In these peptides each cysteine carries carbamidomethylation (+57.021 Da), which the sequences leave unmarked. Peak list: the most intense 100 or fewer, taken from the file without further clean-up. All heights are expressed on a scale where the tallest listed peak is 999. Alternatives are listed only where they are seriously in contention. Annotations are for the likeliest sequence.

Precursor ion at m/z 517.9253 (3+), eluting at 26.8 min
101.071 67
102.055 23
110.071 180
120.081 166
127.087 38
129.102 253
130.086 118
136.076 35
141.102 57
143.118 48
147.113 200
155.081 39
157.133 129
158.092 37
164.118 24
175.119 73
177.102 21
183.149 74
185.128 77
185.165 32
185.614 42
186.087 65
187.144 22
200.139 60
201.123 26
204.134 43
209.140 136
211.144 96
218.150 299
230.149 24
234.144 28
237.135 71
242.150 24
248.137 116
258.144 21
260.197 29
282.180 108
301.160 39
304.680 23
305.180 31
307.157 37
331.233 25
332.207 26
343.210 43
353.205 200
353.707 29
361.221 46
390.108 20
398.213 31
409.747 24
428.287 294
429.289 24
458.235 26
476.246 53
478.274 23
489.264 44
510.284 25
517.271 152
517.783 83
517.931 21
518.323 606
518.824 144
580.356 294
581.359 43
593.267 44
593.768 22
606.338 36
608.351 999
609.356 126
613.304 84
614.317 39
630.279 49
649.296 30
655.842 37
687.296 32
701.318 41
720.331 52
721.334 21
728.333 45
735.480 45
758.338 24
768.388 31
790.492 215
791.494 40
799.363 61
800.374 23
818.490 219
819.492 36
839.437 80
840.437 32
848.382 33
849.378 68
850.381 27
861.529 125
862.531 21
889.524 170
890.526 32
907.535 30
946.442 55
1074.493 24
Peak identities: 175.12 y(1)+, 361.22 y(3)+, 476.25 y(4)+, 613.30 y(5)+, 307.16 y(5)++, 728.33 y(6)+, 799.36 y(7)+, 946.44 y(8)+, 1074.49 y(9)+, 237.14 b(2)+, 478.27 b(4)+, 606.34 b(5)+, 158.09 y(1)-NH3+, 343.21 y(3)-H2O+, 458.24 y(4)-H2O+, 593.27 y(10)-NH3++, 332.21 b(3)-H2O+, 209.14 a(2)+, 101.07 imm Q, 110.07 imm H, 120.08 imm F, 593.77 y(10)-NH3++ iso1
Suggested sequence: HVLQQFADHDVSR (high)
PTMs: none | Monoisotopic mass: 1550.7590 Da | Bond coverage: 9 of 12 | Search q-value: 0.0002 | Measured neutral mass: 1550.754 Da

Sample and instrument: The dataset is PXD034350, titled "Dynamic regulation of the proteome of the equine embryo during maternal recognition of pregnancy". The biological source of the sample is Equus caballus. The study examines how the proteome and transcriptome of the equine embryo change during maternal recognition of pregnancy. Embryos were collected by uterine flushing from mares on days 10 to 13 after ovulation, and proteins were compared mainly between small (≤5 mm) and large (≥7 mm) embryos. Conditions of this sample: material: embryo (conceptus). The peptides result from digestion with trypsin. The instrument in this experiment was Q Exactive HF; ions were fragmented by HCD.